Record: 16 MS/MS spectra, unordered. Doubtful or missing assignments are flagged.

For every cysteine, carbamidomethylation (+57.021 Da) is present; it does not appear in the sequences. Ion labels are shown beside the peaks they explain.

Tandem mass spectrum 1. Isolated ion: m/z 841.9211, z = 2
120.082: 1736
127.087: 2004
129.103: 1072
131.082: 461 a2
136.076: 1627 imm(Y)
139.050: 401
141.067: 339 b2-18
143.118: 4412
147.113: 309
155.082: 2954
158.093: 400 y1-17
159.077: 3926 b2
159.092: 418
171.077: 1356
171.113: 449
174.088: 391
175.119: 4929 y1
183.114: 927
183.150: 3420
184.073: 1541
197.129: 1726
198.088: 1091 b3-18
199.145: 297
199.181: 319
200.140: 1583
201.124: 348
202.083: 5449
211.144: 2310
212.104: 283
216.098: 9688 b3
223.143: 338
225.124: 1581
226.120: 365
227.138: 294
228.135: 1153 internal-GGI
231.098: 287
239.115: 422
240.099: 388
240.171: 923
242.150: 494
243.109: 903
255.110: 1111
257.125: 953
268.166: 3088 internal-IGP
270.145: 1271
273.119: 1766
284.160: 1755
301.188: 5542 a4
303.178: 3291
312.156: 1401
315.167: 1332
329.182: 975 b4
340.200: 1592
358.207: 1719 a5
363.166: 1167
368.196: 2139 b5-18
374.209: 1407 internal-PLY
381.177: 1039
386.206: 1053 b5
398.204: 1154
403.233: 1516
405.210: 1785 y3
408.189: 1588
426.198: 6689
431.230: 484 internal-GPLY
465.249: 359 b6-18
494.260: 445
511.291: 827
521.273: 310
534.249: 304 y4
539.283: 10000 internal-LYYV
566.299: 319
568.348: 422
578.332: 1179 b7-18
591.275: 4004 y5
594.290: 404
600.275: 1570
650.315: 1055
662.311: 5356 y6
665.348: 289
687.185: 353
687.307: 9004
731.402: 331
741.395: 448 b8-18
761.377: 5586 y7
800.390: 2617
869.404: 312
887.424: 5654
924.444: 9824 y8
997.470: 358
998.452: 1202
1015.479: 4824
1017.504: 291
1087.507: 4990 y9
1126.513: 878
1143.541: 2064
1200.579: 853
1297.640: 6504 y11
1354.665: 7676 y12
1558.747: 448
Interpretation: TGGIGPLYYVAGETER
Posterior probability: 0.99
Formula: C75H115N19O25 | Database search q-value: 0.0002 | Organism: Sordaria macrospora

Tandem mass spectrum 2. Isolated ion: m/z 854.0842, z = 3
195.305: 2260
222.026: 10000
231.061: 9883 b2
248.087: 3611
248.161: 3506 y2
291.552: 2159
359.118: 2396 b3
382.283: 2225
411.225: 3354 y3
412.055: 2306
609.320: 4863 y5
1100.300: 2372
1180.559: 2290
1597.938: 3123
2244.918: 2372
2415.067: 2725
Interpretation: DDQPPPRPAGVHNAEEQLPTYTK
Posterior probability: 0.60

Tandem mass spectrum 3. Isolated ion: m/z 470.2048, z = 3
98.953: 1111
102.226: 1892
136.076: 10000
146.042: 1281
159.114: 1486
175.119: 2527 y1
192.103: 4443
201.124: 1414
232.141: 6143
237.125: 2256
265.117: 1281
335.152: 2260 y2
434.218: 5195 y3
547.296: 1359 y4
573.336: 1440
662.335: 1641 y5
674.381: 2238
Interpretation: EGDSVDGSDLVCR
Posterior probability: 0.90
Formula: C54H89N17O25S | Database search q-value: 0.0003 | Organism: Sordaria macrospora

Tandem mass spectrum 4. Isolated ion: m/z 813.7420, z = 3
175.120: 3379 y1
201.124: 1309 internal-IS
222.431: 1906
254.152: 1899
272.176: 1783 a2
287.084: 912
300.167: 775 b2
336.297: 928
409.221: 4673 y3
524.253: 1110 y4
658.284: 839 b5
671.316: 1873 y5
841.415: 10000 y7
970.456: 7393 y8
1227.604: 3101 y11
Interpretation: IWDQDIAISAVGSIEGLFDYAR
Posterior probability: 0.90
Formula: C111H167N27O35 | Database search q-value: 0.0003 | Organism: Sordaria macrospora

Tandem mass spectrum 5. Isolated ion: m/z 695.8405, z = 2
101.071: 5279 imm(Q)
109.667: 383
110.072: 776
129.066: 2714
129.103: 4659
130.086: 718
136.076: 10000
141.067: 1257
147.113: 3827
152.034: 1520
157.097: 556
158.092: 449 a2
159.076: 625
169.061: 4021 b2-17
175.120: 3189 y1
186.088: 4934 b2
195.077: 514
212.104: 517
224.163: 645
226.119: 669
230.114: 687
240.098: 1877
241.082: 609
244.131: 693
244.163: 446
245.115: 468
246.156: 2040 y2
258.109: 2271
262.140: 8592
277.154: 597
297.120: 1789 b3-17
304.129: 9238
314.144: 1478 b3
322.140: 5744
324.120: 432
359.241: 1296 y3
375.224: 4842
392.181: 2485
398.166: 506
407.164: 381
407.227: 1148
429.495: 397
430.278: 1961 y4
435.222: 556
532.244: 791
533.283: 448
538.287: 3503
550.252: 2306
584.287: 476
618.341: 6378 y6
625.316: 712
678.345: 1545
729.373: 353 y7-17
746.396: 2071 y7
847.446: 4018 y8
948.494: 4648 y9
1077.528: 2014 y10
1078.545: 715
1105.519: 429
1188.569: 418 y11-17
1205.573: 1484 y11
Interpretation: GQQETTQGMALAR
Posterior probability: 0.99
Formula: C55H95N19O21S | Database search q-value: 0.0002 | Organism: Sordaria macrospora

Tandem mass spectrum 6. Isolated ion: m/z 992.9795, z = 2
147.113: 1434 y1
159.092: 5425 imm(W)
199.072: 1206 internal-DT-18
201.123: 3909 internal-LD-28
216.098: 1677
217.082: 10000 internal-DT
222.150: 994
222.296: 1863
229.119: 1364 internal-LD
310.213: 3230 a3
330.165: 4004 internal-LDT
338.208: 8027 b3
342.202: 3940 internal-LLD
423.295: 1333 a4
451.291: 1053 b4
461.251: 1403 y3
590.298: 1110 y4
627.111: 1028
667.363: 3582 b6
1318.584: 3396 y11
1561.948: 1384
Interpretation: [Gln->pyro-Glu]-QLLLDTPSSEQAEEWQK
Posterior probability: 0.90
Formula: C87H133N21O32 | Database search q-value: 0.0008 | Organism: Sordaria macrospora

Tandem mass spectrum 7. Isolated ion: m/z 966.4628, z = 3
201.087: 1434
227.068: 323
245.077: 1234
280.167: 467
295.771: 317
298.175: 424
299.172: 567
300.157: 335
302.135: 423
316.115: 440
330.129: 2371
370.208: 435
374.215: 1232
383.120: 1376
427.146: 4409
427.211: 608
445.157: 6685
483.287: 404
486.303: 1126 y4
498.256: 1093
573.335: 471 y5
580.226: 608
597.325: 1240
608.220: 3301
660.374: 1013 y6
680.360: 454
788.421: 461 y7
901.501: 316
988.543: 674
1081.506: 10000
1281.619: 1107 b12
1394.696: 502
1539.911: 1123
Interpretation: VAVVHISMEEADPHHM[Oxidation]YFQSSPLTR
Posterior probability: 0.55

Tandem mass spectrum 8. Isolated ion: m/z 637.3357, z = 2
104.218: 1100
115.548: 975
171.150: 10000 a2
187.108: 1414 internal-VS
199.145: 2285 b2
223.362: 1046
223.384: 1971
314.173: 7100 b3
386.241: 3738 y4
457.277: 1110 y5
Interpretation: VVDVSTTDAPAAK
Posterior probability: 0.90
Formula: C54H92N14O21 | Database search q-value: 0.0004 | Organism: Sordaria macrospora

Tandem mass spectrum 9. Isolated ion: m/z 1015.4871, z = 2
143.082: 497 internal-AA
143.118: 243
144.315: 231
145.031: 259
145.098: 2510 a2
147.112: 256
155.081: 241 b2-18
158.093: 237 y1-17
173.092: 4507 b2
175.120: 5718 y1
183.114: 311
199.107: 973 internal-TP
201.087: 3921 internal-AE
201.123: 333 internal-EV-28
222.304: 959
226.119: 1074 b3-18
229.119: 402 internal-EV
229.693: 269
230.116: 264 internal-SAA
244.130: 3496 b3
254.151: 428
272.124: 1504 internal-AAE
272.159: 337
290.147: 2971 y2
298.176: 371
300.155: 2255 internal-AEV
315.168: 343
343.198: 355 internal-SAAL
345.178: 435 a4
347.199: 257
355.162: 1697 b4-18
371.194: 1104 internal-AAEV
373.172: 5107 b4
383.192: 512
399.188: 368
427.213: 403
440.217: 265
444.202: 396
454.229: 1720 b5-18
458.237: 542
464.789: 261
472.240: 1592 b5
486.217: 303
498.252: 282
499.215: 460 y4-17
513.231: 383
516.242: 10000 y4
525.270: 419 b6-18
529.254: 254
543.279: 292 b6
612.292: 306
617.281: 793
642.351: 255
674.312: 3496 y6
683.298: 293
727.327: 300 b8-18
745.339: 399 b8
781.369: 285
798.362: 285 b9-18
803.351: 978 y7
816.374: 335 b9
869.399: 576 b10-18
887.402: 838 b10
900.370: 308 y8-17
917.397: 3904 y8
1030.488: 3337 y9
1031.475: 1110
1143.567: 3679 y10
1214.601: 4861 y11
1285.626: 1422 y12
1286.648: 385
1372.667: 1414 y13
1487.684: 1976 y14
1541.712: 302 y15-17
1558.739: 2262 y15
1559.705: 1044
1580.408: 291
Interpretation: TAAEVADSAALLNEGTPEDR
Posterior probability: 0.99
Formula: C83H136N24O35 | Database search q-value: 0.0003 | Organism: Sordaria macrospora

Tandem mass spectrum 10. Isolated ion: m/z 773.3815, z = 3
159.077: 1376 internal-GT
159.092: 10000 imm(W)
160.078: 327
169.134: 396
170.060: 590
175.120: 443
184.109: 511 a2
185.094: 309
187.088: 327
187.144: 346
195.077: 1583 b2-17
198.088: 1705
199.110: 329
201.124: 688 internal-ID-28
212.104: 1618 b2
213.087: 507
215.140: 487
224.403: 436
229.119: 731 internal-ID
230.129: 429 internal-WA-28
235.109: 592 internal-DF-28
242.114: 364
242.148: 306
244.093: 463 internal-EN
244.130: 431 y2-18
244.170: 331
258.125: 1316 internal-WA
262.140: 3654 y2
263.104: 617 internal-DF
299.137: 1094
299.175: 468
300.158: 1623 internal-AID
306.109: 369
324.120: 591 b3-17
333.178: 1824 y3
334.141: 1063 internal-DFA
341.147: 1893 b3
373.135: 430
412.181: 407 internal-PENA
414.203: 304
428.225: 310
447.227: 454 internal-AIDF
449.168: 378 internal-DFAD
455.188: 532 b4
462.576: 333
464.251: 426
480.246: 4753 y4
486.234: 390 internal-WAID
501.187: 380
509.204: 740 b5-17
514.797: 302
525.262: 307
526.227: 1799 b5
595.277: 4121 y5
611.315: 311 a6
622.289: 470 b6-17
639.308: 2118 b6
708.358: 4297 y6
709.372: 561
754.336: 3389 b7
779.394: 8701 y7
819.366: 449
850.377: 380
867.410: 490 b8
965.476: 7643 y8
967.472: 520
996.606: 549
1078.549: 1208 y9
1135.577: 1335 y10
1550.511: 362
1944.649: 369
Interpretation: NPENAIDLGTGTGLWAIDFADK
Posterior probability: 0.99
Formula: C103H156N26O35 | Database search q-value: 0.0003

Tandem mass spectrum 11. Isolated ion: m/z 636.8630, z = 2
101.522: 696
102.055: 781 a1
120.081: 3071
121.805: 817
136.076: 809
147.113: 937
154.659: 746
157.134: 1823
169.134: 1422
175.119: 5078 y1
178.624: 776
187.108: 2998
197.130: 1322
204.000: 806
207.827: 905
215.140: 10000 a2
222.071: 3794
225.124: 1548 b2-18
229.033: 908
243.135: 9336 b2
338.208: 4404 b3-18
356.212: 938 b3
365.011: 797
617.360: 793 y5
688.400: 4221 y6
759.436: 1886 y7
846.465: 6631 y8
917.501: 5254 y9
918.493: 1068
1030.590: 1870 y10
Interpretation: ELLASAATVLER
Posterior probability: 0.99
Formula: C55H97N15O19 | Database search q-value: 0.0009 | Organism: Sordaria macrospora

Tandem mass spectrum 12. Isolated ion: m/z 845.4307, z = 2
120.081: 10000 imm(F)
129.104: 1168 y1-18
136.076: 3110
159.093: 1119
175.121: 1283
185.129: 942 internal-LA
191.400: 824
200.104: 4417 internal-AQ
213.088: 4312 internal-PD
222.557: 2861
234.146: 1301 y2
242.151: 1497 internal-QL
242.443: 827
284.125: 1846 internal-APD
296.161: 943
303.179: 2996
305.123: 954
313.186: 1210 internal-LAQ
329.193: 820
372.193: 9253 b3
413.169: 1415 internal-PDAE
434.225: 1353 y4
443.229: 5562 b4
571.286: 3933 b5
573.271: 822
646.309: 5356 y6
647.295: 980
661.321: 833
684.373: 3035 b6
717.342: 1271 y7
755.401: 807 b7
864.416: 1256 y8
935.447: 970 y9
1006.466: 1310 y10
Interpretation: [Gln->pyro-Glu]-QFLAQLAAFAPDAESK
Posterior probability: 0.99
Formula: C78H116N18O24 | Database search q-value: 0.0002 | Organism: Sordaria macrospora

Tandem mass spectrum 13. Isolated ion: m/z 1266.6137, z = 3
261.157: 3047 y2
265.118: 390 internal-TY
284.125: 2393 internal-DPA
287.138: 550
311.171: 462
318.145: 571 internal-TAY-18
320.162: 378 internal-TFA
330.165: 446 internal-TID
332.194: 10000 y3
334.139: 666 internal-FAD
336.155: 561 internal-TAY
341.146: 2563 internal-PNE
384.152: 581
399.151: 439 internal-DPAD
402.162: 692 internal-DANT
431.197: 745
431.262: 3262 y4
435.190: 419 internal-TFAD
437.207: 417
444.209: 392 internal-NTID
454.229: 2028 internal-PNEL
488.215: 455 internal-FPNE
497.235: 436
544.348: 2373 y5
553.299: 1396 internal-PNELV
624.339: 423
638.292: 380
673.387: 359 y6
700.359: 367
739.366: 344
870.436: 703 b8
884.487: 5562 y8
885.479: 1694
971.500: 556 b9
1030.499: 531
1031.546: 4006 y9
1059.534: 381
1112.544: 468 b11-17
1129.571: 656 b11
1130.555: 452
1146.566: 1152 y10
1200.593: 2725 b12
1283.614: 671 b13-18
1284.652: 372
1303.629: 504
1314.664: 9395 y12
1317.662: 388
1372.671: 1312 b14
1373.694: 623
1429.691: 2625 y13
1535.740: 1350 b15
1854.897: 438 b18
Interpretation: AVTYQLGHTSAATAYTFADANTIDPADFPNELVANK
Posterior probability: 0.90
Formula: C169H253N43O57 | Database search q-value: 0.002 | Organism: Sordaria macrospora

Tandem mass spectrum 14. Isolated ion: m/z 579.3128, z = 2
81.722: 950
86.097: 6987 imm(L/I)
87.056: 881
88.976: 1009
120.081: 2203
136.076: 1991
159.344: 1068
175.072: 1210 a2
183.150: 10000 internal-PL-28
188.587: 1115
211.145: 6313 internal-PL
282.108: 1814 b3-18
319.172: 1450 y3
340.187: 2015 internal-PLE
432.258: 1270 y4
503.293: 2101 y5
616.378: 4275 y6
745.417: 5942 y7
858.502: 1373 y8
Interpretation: DSPLELALGSR
Posterior probability: 0.99
Formula: C49H84N14O18 | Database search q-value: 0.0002 | Organism: Sordaria macrospora

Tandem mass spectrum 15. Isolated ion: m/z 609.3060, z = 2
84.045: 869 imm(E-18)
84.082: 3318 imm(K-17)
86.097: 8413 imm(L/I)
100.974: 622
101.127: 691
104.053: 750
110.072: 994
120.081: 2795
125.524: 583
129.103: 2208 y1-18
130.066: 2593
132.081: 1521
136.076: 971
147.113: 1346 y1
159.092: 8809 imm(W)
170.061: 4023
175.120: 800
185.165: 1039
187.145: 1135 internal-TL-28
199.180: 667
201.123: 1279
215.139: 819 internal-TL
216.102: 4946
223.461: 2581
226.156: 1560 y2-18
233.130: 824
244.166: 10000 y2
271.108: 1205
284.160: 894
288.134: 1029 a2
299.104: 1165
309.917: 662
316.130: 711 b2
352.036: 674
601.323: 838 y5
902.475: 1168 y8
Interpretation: WESTLLEDPK
Posterior probability: 0.90
Formula: C55H84N12O19 | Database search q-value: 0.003 | Organism: Sordaria macrospora

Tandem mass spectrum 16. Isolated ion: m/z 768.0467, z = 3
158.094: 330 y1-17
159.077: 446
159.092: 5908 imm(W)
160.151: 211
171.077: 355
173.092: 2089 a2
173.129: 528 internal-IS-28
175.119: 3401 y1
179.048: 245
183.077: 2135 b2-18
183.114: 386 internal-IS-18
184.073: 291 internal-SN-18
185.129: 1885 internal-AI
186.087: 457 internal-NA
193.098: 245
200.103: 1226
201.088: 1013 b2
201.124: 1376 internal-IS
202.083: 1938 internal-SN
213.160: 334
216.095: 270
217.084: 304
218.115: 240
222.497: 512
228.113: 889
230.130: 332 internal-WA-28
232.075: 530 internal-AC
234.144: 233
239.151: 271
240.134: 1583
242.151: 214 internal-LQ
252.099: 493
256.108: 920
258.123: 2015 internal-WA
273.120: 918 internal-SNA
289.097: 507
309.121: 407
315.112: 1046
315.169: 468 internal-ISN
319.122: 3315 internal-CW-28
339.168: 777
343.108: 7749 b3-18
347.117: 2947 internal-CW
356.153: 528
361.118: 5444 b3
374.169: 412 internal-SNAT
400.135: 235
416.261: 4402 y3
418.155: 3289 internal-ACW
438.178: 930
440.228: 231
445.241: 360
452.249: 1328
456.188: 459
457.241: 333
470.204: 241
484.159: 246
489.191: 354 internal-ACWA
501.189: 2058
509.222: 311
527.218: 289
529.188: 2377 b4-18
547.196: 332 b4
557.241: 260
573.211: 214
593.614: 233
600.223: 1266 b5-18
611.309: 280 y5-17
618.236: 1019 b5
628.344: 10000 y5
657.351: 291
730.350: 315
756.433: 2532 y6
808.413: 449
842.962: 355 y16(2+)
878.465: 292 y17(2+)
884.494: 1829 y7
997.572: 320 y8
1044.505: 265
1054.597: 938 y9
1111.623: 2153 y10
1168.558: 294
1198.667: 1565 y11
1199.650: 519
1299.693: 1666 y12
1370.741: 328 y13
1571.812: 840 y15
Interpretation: EACWAISNATSGGLQKPDQIR
Posterior probability: 0.99
Formula: C97H156N30O33S | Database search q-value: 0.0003 | Organism: Sordaria macrospora

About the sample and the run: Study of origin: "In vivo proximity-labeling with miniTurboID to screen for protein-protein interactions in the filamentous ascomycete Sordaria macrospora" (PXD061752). Taxon: Sordaria macrospora. Digest: trypsin. What were the spectra measured on? Q Exactive HF. Fragments with a clear isotope pattern were recalculated as singly charged ions.